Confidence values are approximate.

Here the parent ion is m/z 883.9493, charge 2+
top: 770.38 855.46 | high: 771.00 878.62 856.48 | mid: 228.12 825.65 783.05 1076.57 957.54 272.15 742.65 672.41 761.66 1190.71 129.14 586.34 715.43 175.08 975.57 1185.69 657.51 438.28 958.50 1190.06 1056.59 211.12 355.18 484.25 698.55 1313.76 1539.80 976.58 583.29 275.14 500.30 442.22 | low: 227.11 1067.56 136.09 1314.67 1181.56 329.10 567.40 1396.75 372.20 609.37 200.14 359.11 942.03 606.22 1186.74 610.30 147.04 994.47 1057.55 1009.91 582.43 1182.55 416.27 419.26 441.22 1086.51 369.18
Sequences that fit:
1. VQPEQEVEIEARPDK | secure, 99%
Mods: none
Monoisotopic mass: 1765.8846 Da
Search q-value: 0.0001
Source protein: KN motif and ankyrin repeat domain-containing protein 3 (Kank3, Q9Z1P7)
Position in protein: 228-242
Neutral mass: 1765.884 Da
Order not fixed by the main ion series: V1-Q2, P3-E4, E8-I9, A11-R12, P13-D14
Assigned peaks:
y1+ +K	147.04
y3+ +PD	359.11
y5+ +AR	586.34
y6+ +E	715.43
y8+ +EI	957.54
y9+ +V	1056.59
y10+ +E	1185.69
y11+ +Q	1313.76
y11++	657.51
y13+ +PE	1539.80
y13++	770.38
b2+ +VQ	228.12
b5+ +PEQ	582.43
b10+	1181.56
y1-H2O+	129.14
y13-H2O++	761.66
y14-H2O++	825.65
b2-NH3+	211.12
a2+	200.14
y8+ isotope	958.50
y9+ isotope	1057.55
b10+ isotope	1182.55
y10+ isotope	1186.74
y11+ isotope	1314.67

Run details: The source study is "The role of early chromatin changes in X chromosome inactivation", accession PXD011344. Sampled organism(s): Mus musculus. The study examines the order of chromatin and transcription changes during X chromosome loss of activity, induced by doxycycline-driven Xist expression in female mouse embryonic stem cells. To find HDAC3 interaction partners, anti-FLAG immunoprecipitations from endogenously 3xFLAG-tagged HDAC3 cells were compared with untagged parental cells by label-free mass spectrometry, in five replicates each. Sample conditions: strain: TX1072 female embryonic stem cell line or derived clone; material: embryonic stem cell nuclear extract; extract: anti-FLAG immunoprecipitation, on-bead digest. Digestion was done with trypsin. The spectra come from Orbitrap Fusion, and fragmentation was by HCD. The fragment scans are low resolution (about ±0.5 m/z).